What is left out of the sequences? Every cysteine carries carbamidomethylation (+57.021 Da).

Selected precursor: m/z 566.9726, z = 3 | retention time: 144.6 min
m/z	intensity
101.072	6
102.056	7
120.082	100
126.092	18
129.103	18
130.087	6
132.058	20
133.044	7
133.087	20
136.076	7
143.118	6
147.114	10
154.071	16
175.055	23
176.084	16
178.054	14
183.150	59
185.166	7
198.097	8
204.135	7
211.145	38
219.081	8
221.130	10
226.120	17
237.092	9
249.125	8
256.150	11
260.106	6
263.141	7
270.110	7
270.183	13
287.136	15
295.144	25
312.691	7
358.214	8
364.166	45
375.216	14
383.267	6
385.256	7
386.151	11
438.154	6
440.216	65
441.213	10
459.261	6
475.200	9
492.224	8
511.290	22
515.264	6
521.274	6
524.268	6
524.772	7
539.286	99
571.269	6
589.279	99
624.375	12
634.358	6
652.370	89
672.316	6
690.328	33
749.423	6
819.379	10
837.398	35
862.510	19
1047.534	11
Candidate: [Acetyl]-PGDKVIPLFTPQCGK
Confidence in the match: 98%
Modifications: acetylation on the N-terminus
Elemental formula: C77H123N19O22S
Calculated monoisotopic mass: 1697.8811 Da
Precursor error: +8.8 ppm
Explained intensity: 77%
Bond coverage: 11 of 14
Precursor neutral mass: 1697.896 Da
Assignments: 101.07: immonium Q; 120.08: immonium F; 129.10: y1-18; 130.09: y1-17; 133.04: immonium C(cam); 147.11: y1; 183.15: internal-IP-28; 204.14: y2; 211.15: internal-IP; 221.13: internal-FT-28; 226.12: internal-PQ; 249.13: internal-FT; 295.14: y5^2+; 358.21: internal-PLF; 364.17: y3; 375.22: b7^2+; 386.15: internal-PQC; 440.22: b4; 459.26: internal-PLFT; 475.20: y4-17; 492.22: y4; 511.29: a5; 515.26: y9-18^2+; 521.27: b5-18; 524.27: y9^2+; 524.77: y9^2+ isotope; 539.29: b5; 589.28: y5; 624.38: a6; 634.36: b6-18; 652.37: b6; 672.32: y6-18; 690.33: y6; 749.42: b7; 819.38: y7-18; 837.40: y7; 862.51: b8; 1047.53: y9

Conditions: Source species: Homo sapiens. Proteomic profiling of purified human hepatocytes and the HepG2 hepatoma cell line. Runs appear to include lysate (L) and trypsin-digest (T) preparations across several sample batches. Sample conditions: method: Q Exactive, LC-MS/MS. Protein cleavage by trypsin. Fragmentation technique: HCD.